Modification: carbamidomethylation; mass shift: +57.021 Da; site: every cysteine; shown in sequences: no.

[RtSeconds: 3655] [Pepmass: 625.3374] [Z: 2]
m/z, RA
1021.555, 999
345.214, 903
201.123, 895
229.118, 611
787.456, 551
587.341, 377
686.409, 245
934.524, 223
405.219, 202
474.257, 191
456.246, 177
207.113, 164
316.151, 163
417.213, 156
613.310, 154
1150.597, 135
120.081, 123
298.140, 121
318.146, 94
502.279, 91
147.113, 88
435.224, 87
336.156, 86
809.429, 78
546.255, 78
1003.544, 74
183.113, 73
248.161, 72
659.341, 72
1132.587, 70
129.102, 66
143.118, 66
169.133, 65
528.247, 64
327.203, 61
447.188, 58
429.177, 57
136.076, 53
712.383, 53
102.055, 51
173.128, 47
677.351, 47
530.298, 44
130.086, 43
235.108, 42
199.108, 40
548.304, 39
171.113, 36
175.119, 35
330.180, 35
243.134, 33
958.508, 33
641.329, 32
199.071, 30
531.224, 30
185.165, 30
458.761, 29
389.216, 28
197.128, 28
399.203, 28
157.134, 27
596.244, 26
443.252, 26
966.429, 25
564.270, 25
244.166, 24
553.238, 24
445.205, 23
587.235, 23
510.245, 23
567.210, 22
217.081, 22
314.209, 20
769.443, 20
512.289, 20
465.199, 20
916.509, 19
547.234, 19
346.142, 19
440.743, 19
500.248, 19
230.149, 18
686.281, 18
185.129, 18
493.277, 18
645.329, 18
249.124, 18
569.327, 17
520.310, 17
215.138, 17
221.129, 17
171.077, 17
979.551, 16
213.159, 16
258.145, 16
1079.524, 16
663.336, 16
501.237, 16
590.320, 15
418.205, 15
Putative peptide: VESFTVLEPTK
Certainty: near certain
Formula: C57H92N12O19
Mass error: +0.1 ppm
Explained intensity: 78%
Cleavages seen: 10 of 10
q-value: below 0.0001
Residues whose order the peaks leave open: none
Ions assigned:
147.11,y1
248.16,y2
345.21,y3
474.26,y4
587.34,y5
686.41,y6
787.46,y7
934.52,y8
1021.56,y9
1150.60,y10
229.12,b2
316.15,b3
564.27,b5
663.34,b6
129.10,y1-H2O
130.09,y1-NH3
230.15,y2-H2O
327.20,y3-H2O
456.25,y4-H2O
569.33,y5-H2O
769.44,y7-H2O
916.51,y8-H2O
458.76,y8-H2O++
1003.54,y9-H2O
502.28,y9-H2O++
1132.59,y10-H2O
298.14,b3-H2O
445.21,b4-H2O
546.26,b5-H2O
645.33,b6-H2O
201.12,a2
171.11,internal PT-CO
185.17,internal VL-CO
199.07,internal ES-H2O
199.11,internal PT
207.11,internal SF-CO
213.16,internal VL
215.14,internal LE-CO
217.08,internal ES
221.13,internal FT-CO
235.11,internal SF
243.13,internal LE
249.12,internal FT
314.21,internal TVL
318.15,internal SFT-H2O
336.16,internal SFT
435.22,internal SFTV
443.25,internal TVLE
465.20,internal ESFT
102.06,imm E
120.08,imm F

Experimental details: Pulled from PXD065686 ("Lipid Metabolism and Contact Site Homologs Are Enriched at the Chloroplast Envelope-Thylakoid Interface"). The analysed material came from Lathyrus oleraceus. Sample conditions: material: chloroplast membrane fraction; extract: sucrose gradient membrane fraction, in-gel tryptic digest. Digested with trypsin. Source instrument: Orbitrap Eclipse.